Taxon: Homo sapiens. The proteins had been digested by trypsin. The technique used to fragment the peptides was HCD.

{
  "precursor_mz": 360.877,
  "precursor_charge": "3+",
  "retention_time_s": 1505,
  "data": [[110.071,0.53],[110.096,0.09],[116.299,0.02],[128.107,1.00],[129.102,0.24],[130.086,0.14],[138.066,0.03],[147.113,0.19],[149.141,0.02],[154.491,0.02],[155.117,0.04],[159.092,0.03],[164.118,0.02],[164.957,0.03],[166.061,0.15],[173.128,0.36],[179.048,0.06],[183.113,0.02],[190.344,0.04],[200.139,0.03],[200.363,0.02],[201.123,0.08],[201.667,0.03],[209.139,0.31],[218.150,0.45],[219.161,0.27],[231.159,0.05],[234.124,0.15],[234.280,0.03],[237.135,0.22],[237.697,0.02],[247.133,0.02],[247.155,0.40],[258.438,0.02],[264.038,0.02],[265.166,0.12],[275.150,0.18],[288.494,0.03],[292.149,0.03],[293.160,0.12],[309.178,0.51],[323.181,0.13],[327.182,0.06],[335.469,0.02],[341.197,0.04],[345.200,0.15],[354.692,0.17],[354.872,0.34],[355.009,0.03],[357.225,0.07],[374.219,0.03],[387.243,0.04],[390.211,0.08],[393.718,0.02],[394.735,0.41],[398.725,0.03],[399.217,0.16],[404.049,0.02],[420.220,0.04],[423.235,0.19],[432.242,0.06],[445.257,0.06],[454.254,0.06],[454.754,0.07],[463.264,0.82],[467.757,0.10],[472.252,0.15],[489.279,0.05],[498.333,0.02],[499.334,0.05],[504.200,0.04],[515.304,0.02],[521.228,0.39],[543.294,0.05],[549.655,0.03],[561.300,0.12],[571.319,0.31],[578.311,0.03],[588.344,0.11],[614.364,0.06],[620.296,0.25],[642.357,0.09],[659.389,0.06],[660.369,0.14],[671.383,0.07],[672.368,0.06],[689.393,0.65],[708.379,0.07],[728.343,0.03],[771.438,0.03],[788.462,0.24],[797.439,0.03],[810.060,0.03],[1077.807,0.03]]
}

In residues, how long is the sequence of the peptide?
9 residues long.

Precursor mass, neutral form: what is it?
Multiplying (m/z − 1.00728) by 3 gives a neutral mass of 1079.609 Da.

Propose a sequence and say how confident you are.
(ac)-LHVTVRDAK
ID confidence: firm

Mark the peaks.
mz,ion
110.071,H immonium
128.107,a1
129.102,y1-H2O
130.086,y1-NH3
147.113,y1
200.139,y2-H2O
201.123,y2-NH3
209.139,int. HV-CO
218.150,y2
237.135,int. HV
265.166,a2
275.150,b2-H2O
293.160,b2
309.178,y8+++
345.200,y6++
354.872,parent-H2O+++
357.225,int. TVR
374.219,b3-H2O
394.735,y7++
423.235,b7-H2O++
432.242,b7++
454.254,y8-H2O++
454.754,y8-NH3++
463.264,y8++
467.757,b8++
472.252,y4-NH3
489.279,y4
571.319,y5-NH3
588.344,y5
671.383,y6-H2O
672.368,y6-NH3
689.393,y6
771.438,y7-NH3
788.462,y7